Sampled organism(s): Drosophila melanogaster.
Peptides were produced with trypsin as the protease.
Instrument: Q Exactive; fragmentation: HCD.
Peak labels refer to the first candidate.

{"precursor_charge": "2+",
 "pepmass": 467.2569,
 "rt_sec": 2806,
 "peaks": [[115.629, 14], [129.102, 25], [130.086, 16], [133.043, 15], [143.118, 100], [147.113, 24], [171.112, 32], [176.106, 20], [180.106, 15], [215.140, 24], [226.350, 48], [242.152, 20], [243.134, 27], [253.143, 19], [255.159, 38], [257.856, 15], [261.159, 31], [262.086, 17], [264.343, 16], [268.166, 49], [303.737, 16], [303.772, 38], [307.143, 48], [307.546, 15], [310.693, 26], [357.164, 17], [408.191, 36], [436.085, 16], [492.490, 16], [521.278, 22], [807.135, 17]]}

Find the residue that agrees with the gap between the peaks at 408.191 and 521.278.
The residue mass of leucine or isoleucine (L/I) is 113.084, which matches the gap of 113.087.

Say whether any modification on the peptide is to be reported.
Yes. Modification entry: carbamidomethylation on C7.

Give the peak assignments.
147.113,y1 +K
307.143,y2 +C[Carbamidomethyl]
408.191,y3 +T
521.278,y4 +L
171.112,b2 +GL
129.102,y1-H2O
130.086,y1-NH3
143.118,a2
133.043,C(cam) immonium

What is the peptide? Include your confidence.
GLLELTC[Carbamidomethyl]K (0.99)